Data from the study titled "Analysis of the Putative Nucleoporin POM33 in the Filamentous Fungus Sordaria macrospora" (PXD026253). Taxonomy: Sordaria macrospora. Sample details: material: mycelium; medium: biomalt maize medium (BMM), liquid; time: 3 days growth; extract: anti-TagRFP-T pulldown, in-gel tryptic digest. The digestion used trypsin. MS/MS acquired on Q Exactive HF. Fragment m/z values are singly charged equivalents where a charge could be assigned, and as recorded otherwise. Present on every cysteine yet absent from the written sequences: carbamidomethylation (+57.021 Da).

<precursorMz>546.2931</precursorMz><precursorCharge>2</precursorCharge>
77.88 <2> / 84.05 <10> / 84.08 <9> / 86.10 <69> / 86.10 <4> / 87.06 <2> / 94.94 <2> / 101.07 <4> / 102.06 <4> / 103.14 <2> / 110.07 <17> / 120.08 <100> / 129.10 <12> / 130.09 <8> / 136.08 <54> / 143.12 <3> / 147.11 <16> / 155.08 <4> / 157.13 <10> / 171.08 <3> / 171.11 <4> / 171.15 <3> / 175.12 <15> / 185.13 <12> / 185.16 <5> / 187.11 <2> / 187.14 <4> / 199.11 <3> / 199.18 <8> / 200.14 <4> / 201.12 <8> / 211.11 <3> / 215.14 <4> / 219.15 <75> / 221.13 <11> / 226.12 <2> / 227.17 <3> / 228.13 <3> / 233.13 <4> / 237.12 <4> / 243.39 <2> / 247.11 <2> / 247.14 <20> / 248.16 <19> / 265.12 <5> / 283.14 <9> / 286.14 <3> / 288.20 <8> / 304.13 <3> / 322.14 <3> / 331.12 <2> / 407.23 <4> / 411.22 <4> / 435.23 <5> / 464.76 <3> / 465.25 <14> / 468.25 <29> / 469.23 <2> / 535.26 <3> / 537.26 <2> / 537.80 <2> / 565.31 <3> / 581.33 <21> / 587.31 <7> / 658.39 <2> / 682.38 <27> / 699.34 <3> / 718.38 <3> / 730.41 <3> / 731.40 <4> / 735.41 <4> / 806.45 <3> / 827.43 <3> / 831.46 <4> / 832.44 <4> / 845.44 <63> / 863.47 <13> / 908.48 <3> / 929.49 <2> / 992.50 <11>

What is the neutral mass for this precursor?
A neutral mass of 1090.572 Da follows from (m/z − 1.00728) × 2.

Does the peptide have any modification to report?
No modifications to list.

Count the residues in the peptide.
A total of 9 residues.

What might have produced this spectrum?
VFYTIGYTK, 99%

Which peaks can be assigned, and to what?
- y1, 147.11
- y2, 248.16
- y3, 411.22
- y4, 468.25
- y5, 581.33
- y6, 682.38
- y7, 845.44
- y8, 992.50
- b2, 247.14
- y1-H2O, 129.10
- y1-NH3, 130.09
- y7-H2O, 827.43
- a2, 219.15
- int. IG-CO, 143.12
- int. IG, 171.11
- int. TI-CO, 187.14
- int. TI, 215.14
- int. YT-CO, 237.12
- int. YT, 265.12
- int. YTIG, 435.23
- immonium K-NH3, 84.08
- immonium L/I, 86.10
- immonium F, 120.08
- immonium Y, 136.08

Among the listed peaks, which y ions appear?
y1, y2, y3, y4, y5, y6, y7 and y8.

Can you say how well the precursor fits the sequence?
Theoretical m/z 546.2922; mass error +1.6 ppm.